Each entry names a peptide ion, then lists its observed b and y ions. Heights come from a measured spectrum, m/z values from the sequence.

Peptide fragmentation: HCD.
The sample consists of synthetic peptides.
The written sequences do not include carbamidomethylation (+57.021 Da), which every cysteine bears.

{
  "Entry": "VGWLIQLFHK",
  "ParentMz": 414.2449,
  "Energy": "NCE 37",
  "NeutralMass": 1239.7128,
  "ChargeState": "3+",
  "masses": [147.1128, 157.0972, 284.1717, 343.1765, 431.2401, 456.2605, 544.3242, 672.3828, 785.4669, 898.5509],
  "heights": [20, 16, 100, 31, 45, 12, 25, 20, 30, 19],
  "ann": ["y(1)", "b(2)", "y(2)", "b(3)", "y(3)", "b(4)", "y(4)", "y(5)", "y(6)", "y(7)"]
}

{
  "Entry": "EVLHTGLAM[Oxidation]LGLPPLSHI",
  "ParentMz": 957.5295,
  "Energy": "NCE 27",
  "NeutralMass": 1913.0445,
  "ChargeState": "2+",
  "masses": [229.1183, 269.1608, 356.1928, 479.2613, 566.3297, 580.3090, 637.3304, 663.3824, 750.4145, 786.9319, 821.4516, 833.4880, 843.4740, 891.9822, 946.5720, 968.4870, 1081.5710, 1093.6074, 1138.5925, 1164.6445, 1251.6765, 1334.7501, 1435.7977, 1558.8662, 1572.8567, 1645.8982],
  "heights": [5, 21, 13, 16, 10, 16, 5, 100, 10, 16, 8, 7, 10, 5, 4, 3, 3, 6, 8, 8, 36, 19, 11, 4, 5, 4],
  "ann": ["b(2)", "y(2)", "y(3)", "b(4)", "y(5)", "b(5)", "b(6)", "y(6)", "b(7)", "y(15)^2", "b(8)", "y(8)", "y(16)^2", "b(17)^2", "y(9)", "b(9)", "b(10)", "y(10)", "b(11)", "y(11)", "b(12)", "y(13)", "y(14)", "b(15)", "y(15)", "b(16)"]
}

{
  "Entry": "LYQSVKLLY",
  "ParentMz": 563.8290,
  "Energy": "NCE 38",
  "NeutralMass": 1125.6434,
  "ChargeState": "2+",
  "masses": [182.0812, 277.1547, 295.1652, 405.2133, 416.7500, 492.2453, 536.3442, 591.3137, 635.4127, 719.4086, 722.4447, 832.4927, 850.5033, 945.5768, 1013.5666],
  "heights": [100, 49, 26, 19, 26, 14, 54, 7, 12, 28, 25, 64, 12, 3, 4],
  "ann": ["y(1)", "b(2)", "y(2)", "b(3)", "b(7)^2", "b(4)", "y(4)", "b(5)", "y(5)", "b(6)", "y(6)", "b(7)", "y(7)", "b(8)", "y(8)"]
}

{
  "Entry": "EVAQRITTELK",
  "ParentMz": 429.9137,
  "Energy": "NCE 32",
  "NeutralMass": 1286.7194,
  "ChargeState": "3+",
  "masses": [147.1128, 229.1183, 260.1969, 389.2395, 430.7636, 490.2871, 494.7929, 530.3115, 571.3142, 584.3151, 591.3348, 704.4189, 899.4945],
  "heights": [93, 7, 56, 11, 22, 19, 40, 100, 4, 3, 20, 6, 4],
  "ann": ["y(1)", "b(2)", "y(2)", "y(3)", "y(7)^2", "y(4)", "y(8)^2", "y(9)^2", "b(10)^2", "b(5)", "y(5)", "y(6)", "b(8)"]
}

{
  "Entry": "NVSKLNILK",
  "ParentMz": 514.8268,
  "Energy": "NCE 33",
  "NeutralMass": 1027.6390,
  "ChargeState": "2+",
  "masses": [147.1128, 214.1186, 260.1969, 301.1506, 364.7551, 373.2809, 408.2711, 457.8053, 487.3239, 600.4079, 656.3726, 728.5029, 769.4567, 815.5349, 882.5407, 914.6033],
  "heights": [24, 23, 13, 4, 3, 5, 16, 10, 10, 18, 9, 15, 14, 100, 6, 5],
  "ann": ["y(1)", "b(2)", "y(2)", "b(3)", "y(6)^2", "y(3)", "y(7)^2", "y(8)^2", "y(4)", "y(5)", "b(6)", "y(6)", "b(7)", "y(7)", "b(8)", "y(8)"]
}

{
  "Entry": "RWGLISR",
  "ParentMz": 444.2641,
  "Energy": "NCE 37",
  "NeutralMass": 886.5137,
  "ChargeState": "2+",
  "masses": [175.1190, 257.1502, 262.1510, 343.1877, 375.2350, 400.2092, 488.3191, 513.2932, 545.3406, 626.3773, 713.4093, 731.4199],
  "heights": [100, 3, 13, 3, 11, 22, 10, 85, 75, 32, 22, 96],
  "ann": ["y(1)", "b(4)^2", "y(2)", "b(2)", "y(3)", "b(3)", "y(4)", "b(4)", "y(5)", "b(5)", "b(6)", "y(6)"]
}

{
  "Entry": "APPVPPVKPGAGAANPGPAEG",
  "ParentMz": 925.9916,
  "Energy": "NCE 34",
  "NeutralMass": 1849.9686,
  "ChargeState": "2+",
  "masses": [169.0972, 205.0819, 266.1499, 276.1190, 365.2183, 373.1718, 430.1932, 462.2711, 527.2460, 534.8137, 570.3322, 605.8508, 641.2889, 658.3923, 662.8723, 743.8860, 786.4872, 788.4357, 890.4730, 940.5615, 1011.5986, 1065.4960, 1068.6200, 1139.6571, 1193.5909, 1210.6942, 1292.6593, 1324.7372, 1389.7122, 1478.8114, 1486.7649, 1585.8333, 1682.8860],
  "heights": [59, 4, 52, 5, 28, 43, 12, 5, 100, 1, 2, 1, 5, 3, 1, 2, 3, 1, 1, 2, 1, 10, 2, 3, 3, 4, 1, 26, 3, 4, 27, 1, 4],
  "ann": ["b(2)", "y(2)", "b(3)", "y(3)", "b(4)", "y(4)", "y(5)", "b(5)", "y(6)", "b(12)^2", "b(13)^2", "b(14)^2", "y(7)", "b(7)", "b(15)^2", "y(17)^2", "b(8)", "b(18)^2", "y(20)^2", "b(10)", "b(11)", "y(13)", "b(12)", "b(13)", "y(14)", "b(14)", "y(15)", "b(15)", "y(16)", "b(17)", "y(17)", "y(18)", "y(19)"]
}

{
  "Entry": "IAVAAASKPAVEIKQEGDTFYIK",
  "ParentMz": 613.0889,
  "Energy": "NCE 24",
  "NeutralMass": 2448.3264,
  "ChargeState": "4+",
  "masses": [147.1128, 185.1284, 260.1969, 284.1969, 355.2340, 356.7213, 405.2476, 423.2602, 426.2711, 440.7662, 490.3004, 497.3082, 523.9435, 550.7666, 554.8217, 555.3174, 570.3286, 579.9734, 584.3402, 614.8140, 622.6718, 627.3423, 651.6824, 671.3561, 675.3615, 676.3651, 699.0405, 712.4352, 722.7195, 735.8774, 755.7424, 779.4214, 785.4116, 786.4033, 820.9302, 843.4247, 869.4565, 880.5251, 933.5040, 940.5098, 972.4673, 977.0200, 979.5935, 1012.5386, 1014.0440, 1048.0571, 1083.5757, 1095.5757, 1100.5259, 1108.6361, 1221.7201, 1228.6208, 1341.7048],
  "heights": [4, 74, 3, 21, 7, 1, 1, 1, 3, 1, 1, 2, 1, 2, 1, 1, 1, 8, 1, 4, 2, 1, 5, 9, 22, 5, 61, 1, 91, 2, 100, 52, 1, 1, 1, 2, 13, 1, 1, 1, 2, 3, 1, 2, 1, 2, 1, 1, 3, 1, 1, 1, 1],
  "ann": ["y(1)", "b(2)", "y(2)", "b(3)", "b(4)", "b(8)^2", "b(9)^2", "y(3)", "b(5)", "b(10)^2", "b(11)^2", "b(6)", "y(13)^3", "y(9)^2", "b(12)^2", "b(17)^3", "y(4)", "y(15)^3", "b(7)", "y(10)^2", "y(16)^3", "b(19)^3", "y(17)^3", "y(11)^2", "y(18)^3", "b(20)^3", "y(19)^3", "b(8)", "y(20)^3", "y(12)^2", "y(21)^3", "y(22)^3", "y(13)^2", "y(6)", "y(14)^2", "y(7)", "y(15)^2", "b(10)", "y(16)^2", "b(19)^2", "y(8)", "y(17)^2", "b(11)", "y(18)^2", "b(20)^2", "y(19)^2", "y(20)^2", "b(21)^2", "y(9)", "b(12)", "b(13)", "y(10)", "y(11)"]
}